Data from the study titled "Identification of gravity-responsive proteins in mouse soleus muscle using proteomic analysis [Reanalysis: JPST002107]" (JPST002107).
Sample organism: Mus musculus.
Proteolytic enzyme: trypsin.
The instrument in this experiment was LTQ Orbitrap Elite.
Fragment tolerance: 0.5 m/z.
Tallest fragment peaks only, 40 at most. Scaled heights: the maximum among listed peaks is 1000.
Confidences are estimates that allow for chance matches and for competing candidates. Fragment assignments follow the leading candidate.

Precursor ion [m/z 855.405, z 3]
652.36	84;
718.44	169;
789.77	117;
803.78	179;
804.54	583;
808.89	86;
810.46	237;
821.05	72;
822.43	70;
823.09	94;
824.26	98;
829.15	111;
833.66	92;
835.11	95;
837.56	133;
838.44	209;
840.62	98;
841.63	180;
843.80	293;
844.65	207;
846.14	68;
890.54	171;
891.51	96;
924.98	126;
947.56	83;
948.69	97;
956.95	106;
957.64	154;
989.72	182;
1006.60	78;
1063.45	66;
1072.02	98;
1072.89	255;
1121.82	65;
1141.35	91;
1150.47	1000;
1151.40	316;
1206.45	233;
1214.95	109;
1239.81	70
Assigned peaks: no assignments
Peptide call: no peptide assigned